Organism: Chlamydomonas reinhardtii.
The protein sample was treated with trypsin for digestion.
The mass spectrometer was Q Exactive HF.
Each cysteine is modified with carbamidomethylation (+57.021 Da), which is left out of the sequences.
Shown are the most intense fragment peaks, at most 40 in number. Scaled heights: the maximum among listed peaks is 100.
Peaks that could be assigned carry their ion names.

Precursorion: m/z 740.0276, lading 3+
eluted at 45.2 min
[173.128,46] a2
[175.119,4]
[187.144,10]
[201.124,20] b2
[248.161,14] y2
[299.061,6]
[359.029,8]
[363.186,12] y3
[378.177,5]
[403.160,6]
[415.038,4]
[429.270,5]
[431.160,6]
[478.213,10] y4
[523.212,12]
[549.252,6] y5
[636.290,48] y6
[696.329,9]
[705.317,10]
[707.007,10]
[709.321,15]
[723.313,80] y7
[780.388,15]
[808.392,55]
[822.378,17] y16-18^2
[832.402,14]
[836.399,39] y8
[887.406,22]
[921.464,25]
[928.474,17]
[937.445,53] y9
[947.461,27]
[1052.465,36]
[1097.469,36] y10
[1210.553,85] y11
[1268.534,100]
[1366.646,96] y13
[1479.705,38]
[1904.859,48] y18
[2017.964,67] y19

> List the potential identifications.
- TVLDQGTHGVLCTLSSADDTK [firm, 99%]

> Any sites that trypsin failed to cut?
It has none.